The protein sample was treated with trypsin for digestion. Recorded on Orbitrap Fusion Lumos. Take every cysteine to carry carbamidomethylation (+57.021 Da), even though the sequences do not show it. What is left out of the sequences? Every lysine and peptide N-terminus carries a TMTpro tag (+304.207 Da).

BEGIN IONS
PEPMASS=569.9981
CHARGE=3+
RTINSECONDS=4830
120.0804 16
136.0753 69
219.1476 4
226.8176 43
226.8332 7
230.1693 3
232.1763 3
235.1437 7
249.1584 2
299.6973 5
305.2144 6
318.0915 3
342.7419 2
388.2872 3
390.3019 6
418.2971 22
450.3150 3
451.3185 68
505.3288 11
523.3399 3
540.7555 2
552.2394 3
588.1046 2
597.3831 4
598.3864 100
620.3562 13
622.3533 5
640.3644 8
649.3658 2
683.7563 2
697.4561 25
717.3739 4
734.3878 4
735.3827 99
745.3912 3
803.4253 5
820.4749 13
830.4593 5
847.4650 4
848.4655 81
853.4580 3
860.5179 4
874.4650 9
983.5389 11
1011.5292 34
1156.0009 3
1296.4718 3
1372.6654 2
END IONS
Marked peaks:
m/z 451.3185: y1 +K
m/z 598.3864: y2 +F
m/z 299.6973: y2 2+
m/z 697.4561: y3 +V
m/z 860.5179: y4 +Y
m/z 418.2971: b1 +I
m/z 505.3288: b2 +S
m/z 620.3562: b3 +D
m/z 735.3827: b4 +D
m/z 848.4655: b5 +L
m/z 1011.5292: b6 +Y
m/z 717.3739: b4-H2O
m/z 830.4593: b5-H2O
m/z 390.3019: a1
m/z 820.4749: a5
m/z 983.5389: a6
m/z 318.0915: internal-SDD
m/z 120.0804: immonium F
m/z 136.0753: immonium Y
m/z 305.2144: cleaved tag
Interpretation: ISDDLYVFK
Match probability: 0.99
Modified residues: only the fixed ones
Calculated monoisotopic mass: 1706.9740 Da
Precursor error: -0.9 ppm
Bonds covered: 8 of 8
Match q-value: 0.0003
Order not fixed by the main ion series: none